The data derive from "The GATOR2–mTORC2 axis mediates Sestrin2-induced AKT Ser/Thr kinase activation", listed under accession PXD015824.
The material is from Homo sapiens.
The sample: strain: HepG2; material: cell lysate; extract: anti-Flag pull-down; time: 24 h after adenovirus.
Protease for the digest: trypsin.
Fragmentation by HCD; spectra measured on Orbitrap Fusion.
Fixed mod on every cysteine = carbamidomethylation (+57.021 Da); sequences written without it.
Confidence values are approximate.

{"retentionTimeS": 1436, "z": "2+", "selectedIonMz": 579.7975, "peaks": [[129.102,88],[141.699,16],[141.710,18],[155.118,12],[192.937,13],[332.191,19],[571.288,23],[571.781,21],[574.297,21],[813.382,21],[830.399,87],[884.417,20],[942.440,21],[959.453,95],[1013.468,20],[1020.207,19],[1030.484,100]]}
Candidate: KAEGAQNQGQK (prob. 99%)
PTMs: none | Monoisotopic mass: 1157.5789 Da | Backbone bonds with an ion: 6 of 10 | Protein's organism: Homo sapiens | Stretches of unproven order: G4-Q6, N7-Q8, Q10-K11
Annotated peaks: 129.102: y(1)-H2O; 332.191: y(3); 571.288: precursor-NH3^2+; 574.297: y(5); 813.382: y(8)-NH3; 830.399: y(8); 884.417: b(9); 942.440: y(9)-NH3; 959.453: y(9); 1013.468: y(10)-NH3; 1030.484: y(10)